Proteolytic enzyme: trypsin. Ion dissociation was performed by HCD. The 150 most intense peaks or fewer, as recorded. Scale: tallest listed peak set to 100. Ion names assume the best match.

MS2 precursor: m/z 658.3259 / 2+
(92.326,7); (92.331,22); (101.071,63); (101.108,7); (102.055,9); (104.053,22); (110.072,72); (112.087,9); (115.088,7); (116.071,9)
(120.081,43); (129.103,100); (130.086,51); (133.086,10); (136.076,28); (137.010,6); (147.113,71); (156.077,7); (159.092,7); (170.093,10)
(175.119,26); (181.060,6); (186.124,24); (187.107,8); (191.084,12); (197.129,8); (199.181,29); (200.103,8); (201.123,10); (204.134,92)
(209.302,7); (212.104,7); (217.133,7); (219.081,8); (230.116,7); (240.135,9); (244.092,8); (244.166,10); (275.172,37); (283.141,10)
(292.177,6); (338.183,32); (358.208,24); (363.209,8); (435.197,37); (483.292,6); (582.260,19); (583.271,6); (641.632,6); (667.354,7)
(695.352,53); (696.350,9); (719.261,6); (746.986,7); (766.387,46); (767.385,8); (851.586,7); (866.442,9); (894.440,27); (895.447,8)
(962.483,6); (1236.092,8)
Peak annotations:
101.07  immonium Q
101.11  immonium K
104.05  immonium M
112.09  immonium R-NH3
120.08  immonium F
129.10  y1-H2O
130.09  y1-NH3
136.08  immonium Y
147.11  y1
186.12  y2-H2O
187.11  y2-NH3
191.08  internal M(ox)A-CO
200.10  internal AQ
204.13  y2
219.08  internal M(ox)A
275.17  y3
292.18  a2
358.21  y4-CH4SO
435.20  b3
582.26  b4
667.35  a5
695.35  b5
696.35  b5 isotope
766.39  b6
767.39  b6 isotope
894.44  b7
895.45  b7 isotope
Sequence: RYDFLAQM(ox)AGK
Confidence: firm
PTMs: oxidation on M8
Theoretical neutral mass: 1314.6391 Da
Precursor error: -1.4 ppm
Matched intensity: 67%
Bonds covered: 8 of 10
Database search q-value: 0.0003